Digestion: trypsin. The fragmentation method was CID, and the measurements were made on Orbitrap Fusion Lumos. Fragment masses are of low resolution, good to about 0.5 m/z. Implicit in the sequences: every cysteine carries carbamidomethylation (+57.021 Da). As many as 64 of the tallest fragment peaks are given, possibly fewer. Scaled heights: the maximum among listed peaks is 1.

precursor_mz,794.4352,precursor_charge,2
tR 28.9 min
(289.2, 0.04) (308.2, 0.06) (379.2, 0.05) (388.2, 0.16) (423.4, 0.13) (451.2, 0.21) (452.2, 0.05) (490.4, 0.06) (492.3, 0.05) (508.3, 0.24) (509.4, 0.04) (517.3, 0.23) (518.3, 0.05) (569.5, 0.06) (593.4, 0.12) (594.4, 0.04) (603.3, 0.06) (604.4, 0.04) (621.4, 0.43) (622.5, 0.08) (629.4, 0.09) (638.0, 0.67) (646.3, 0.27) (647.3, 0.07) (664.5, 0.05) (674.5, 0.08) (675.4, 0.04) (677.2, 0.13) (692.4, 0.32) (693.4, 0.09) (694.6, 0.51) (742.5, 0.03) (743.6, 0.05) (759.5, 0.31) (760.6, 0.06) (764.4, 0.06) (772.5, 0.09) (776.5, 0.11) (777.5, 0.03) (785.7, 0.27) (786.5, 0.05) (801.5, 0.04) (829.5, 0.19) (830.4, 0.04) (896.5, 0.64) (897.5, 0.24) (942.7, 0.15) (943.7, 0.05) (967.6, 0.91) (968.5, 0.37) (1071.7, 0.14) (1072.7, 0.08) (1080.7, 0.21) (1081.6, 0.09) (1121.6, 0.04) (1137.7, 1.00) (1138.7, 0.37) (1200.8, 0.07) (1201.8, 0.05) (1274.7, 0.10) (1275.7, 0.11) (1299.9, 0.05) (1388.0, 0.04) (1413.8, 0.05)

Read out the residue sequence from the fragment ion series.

The precursor ion at m/z 794.4352 carries charge 2+, so its neutral mass is 1586.856 Da.

y ladder as read from the C-terminus, with water plus a proton (19.018) as the base:
y2 289.2: +270.2 = tentatively N + R, order unknown
y3 388.2: +99.0 = V
y4 517.3: +129.1 = E
y5 646.3: +129.0 = E
y6 759.5: +113.2 = L/I
y7 896.5: +137.0 = H
y8 967.6: +71.1 = A
y9 1080.7: +113.1 = L/I
y10 1137.7: +57.0 = G
y11 1274.7: +137.0 = H
From the last y ion up to MH+: 313.2 = a gap that this step does not resolve

b ladder as read from the N-terminus, with a proton (1.007) as the base:
b ion 451.2: +450.2 = a gap that this step does not resolve
b ion 508.3: +57.1 = G
b ion 621.4: +113.1 = L/I
b ion 692.4: +71.0 = A
b ion 829.5: +137.1 = H
b ion 942.7: +113.2 = L/I
b ion 1071.7: +129.0 = E
b ion 1200.8: +129.1 = E
b ion 1299.9: +99.1 = V
b ion 1413.8: +113.9 = N
Last b -> MH+ - H2O (whole peptide): 156.1 = R

Together the steps give <gap 313.2>HGLAHLEEVNR, with each open stretch written as its mass. L is written for L/I.

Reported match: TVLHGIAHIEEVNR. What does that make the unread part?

313.2 Da is TVL, whose residues add up to 313.200.
Its calculated mass is 1586.853 Da, and the precursor gives 1586.856.

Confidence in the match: 99%
Fragment assignments: [(289.2, "y2"), (388.2, "y3"), (423.4, "a4"), (451.2, "b4"), (452.2, "b4 isotope"), (490.4, "b5-H2O"), (508.3, "b5"), (509.4, "b5 isotope"), (517.3, "y4"), (518.3, "y4 isotope"), (569.5, "y10++"), (593.4, "a6"), (603.3, "b6-H2O"), (621.4, "b6"), (622.5, "b6 isotope"), (629.4, "y5-NH3"), (638.0, "y11++"), (646.3, "y5"), (647.3, "y5 isotope"), (664.5, "a7"), (674.5, "b7-H2O"), (675.4, "b7-H2O isotope"), (692.4, "b7"), (693.4, "b7 isotope"), (694.6, "y12++"), (742.5, "y6-NH3"), (759.5, "y6"), (760.6, "y6 isotope"), (785.7, "precursor-H2O++"), (801.5, "a8"), (829.5, "b8"), (830.4, "b8 isotope"), (896.5, "y7"), (897.5, "y7 isotope"), (942.7, "b9"), (943.7, "b9 isotope"), (967.6, "y8"), (968.5, "y8 isotope"), (1071.7, "b10"), (1072.7, "b10 isotope"), (1080.7, "y9"), (1081.6, "y9 isotope"), (1137.7, "y10"), (1138.7, "y10 isotope"), (1200.8, "b11"), (1201.8, "b11 isotope"), (1274.7, "y11"), (1299.9, "b12"), (1413.8, "b13")]